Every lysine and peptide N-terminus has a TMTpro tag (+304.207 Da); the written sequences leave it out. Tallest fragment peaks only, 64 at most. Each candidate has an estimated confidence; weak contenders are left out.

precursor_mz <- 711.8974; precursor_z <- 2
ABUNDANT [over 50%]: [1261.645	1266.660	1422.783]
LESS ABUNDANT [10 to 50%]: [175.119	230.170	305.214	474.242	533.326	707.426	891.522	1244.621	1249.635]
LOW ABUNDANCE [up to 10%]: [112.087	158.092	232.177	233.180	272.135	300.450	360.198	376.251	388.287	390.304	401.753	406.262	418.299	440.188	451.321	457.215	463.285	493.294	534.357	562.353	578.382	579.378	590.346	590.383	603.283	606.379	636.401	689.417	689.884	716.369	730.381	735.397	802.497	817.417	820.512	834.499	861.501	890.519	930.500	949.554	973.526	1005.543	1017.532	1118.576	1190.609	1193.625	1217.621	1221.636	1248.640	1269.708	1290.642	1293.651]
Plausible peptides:
1. TSLTIENANR - confident
Elemental formula: C53[13C]7H104N16[15N]2O21
Monoisotopic mass: 1421.7799 Da
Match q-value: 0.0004
Measured neutral mass: 1421.780 Da
Order not shown by the fragments: A8-N9
Assigned peaks:
  1422.783 parent
  474.242 y4
  175.119 y1
  707.426 b4
  305.214 cleaved tag
  1017.532 y9
  406.262 b1
  272.135 y2-17
  606.379 b3
  949.554 b6
  158.092 y1-17
  689.417 b4-18
  493.294 b2
  817.417 y7
  930.500 y8
  820.512 b5
  716.369 y6
  457.215 y4-17
  112.087 R-17 immonium
  603.283 y5
  360.198 y3
  578.382 a3
  802.497 b5-18

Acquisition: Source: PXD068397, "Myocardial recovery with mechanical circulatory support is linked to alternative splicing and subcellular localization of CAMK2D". Derived from Homo sapiens. Protein digestion was performed with trypsin. For these measurements the instrument was Q Exactive HF-X. Note that fragments of known charge are reported as if singly charged.